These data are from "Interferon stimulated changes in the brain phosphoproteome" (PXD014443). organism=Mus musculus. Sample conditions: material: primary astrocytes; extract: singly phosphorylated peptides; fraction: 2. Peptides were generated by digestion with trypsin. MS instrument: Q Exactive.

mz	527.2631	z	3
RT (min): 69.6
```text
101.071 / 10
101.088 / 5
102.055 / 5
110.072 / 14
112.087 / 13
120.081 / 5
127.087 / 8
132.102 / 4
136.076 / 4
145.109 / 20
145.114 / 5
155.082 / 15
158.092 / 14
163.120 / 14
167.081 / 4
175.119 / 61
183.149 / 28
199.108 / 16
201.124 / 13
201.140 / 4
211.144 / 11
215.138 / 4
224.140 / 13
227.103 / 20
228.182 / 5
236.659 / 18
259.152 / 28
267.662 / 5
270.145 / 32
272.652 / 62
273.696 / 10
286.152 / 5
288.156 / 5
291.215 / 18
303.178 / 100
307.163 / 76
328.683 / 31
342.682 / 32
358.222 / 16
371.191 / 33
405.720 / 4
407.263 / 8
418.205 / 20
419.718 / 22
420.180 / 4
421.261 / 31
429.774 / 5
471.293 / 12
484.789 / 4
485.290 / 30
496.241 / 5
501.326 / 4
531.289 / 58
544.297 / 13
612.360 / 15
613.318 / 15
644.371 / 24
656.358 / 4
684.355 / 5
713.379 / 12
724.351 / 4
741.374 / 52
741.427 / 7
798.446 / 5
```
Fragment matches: 175.119 y1, 303.178 y3, 418.205 y4, 531.289 y5, 644.371 y6, 741.427 y7, 798.446 y8, 215.138 b2^2, 544.297 b3, 272.652 b3^2, 420.180 b6^2, 158.092 y1-NH3, 286.152 y3-NH3, 613.318 b4-H3PO4, 307.163 b4-H3PO4^2, 684.355 b5-H3PO4, 342.682 b5-H3PO4^2, 741.374 b6-H3PO4, 371.191 b6-H3PO4^2, 419.718 b7-H3PO4^2, 127.087 internal GP-CO, 155.082 internal GP, 183.149 internal PI-CO, 211.144 internal PI, 101.071 Imm-Q, 112.087 Imm-R-NH3, 145.109 whole tag
Shortlist: {"(+144.10)-RQDS(+79.97)AGPILDGAR": "99%"}
Formula: C59[13C]3H107N21[15N]O24P
Calculated mass: 1578.7637 Da
Share of listed intensity explained: 62%
Cleavages seen: 9 of 12
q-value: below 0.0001
Source protein: Cingulin-like protein 1 (Cgnl1, Q6AW69)
Measured neutral mass: 1578.767 Da